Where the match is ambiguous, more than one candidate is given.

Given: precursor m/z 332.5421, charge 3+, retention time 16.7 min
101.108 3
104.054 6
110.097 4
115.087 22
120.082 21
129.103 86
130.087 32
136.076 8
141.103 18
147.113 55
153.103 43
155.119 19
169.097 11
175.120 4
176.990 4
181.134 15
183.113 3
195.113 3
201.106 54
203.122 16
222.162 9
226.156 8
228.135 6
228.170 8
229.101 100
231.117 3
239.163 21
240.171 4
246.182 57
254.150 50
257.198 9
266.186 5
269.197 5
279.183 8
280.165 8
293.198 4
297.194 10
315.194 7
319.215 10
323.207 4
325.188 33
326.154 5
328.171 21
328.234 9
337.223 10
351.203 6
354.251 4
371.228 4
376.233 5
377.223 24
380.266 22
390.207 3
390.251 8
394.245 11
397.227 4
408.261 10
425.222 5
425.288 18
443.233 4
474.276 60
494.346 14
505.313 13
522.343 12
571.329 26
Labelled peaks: y1 at 147.11, y2 at 246.18, y3 at 377.22, y4 at 474.28, y5 at 571.33, b2 at 257.20, b2++ at 129.10, b3 at 354.25, b4 at 425.29, b5 at 522.34, y1-NH3 at 130.09, y2-H2O at 228.17, b2-NH3 at 240.17, b3-NH3 at 337.22, b4-NH3 at 408.26, b5-NH3 at 505.31, a1 at 101.11, a5 at 494.35, internal KPA at 297.19, internal PPM at 326.15, internal PMV at 328.17, internal KPAP at 394.25, internal PPMV at 425.22, imm M at 104.05
Assignment: KKPAPPMVK (prob. 99%)
Formula: C46H82N12O10S
Calculated mass: 994.5998 Da
Share of listed intensity explained: 46%
Cleavages seen: 7 of 8
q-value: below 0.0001
From protein: Cyclohex-1-ene-1-carbonyl-CoA dehydrogenase (FUT82_13575, A0A0B7GZ80)

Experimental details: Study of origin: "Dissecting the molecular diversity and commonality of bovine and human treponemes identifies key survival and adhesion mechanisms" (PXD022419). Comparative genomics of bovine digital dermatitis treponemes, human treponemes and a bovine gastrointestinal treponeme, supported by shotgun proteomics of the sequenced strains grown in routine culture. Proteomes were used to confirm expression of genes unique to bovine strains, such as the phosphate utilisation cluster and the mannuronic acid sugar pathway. Conditions of this sample: material: cell pellet. The protease here was trypsin. Instrument used: Q Exactive.